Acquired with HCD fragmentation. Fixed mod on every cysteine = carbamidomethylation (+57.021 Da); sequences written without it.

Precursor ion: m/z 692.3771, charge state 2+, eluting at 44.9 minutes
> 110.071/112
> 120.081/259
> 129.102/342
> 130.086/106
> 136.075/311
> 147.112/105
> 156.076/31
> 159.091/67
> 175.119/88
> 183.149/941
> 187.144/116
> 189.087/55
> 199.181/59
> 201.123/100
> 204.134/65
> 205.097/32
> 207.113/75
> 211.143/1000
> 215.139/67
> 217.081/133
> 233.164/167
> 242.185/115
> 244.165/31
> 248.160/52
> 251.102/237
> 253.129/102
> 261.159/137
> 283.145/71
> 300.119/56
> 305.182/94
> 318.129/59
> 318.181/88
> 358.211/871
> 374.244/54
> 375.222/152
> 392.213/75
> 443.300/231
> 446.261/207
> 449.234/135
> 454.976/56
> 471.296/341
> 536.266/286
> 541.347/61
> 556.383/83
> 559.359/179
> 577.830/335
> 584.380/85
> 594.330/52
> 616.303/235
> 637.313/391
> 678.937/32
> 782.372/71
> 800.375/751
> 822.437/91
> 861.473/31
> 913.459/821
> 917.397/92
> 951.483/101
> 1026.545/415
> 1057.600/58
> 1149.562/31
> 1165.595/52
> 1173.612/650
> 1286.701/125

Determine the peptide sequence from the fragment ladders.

Precursor: m/z 692.3771; charge: 2+; neutral mass: 1382.740 Da.

Series: y; read from: C-terminus; start: water plus a proton (19.018):
y1 147.112: +128.094 = K
y2 204.134: +57.022 = G
y3 305.182: +101.048 = T
y4 392.213: +87.031 = S
y5 449.234: +57.021 = G
y6 536.266: +87.032 = S
y7 637.313: +101.047 = T
y8 800.375: +163.062 = Y
y9 913.459: +113.084 = L/I
y10 1026.545: +113.086 = L/I
y11 1173.612: +147.067 = F
y12 1286.701: +113.089 = L/I
Whole peptide (MH+) minus the last y ion: 97.05 = P

Starting from a proton (1.007), the b series reads from the N-terminus:
b2 211.143: +210.136 = a gap consistent with L/I + P
b3 358.211: +147.068 = F
b4 471.296: +113.085 = L/I
b5 584.380: +113.084 = L/I

Matched to PLFILYTSGSTGK, 1382.745 Da calc. Telling L from I takes more than these masses.

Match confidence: 0.99
What each peak is: y1 147.112; y2 204.134; y3 305.182; y4 392.213; y5 449.234; y6 536.266; y7 637.313; y8 800.375; y9 913.459; y10 1026.545; y11 1173.612; y12 1286.701; b2 211.143; b3 358.211; b4 471.296; b5 584.380; y1-H2O 129.102; y1-NH3 130.086; y8-H2O 782.372; a2 183.149; a4 443.300; a5 556.383; internal TS 189.087; internal LF-CO 233.164; internal LF 261.159; internal LFI 374.244; imm(F) 120.081; imm(Y) 136.075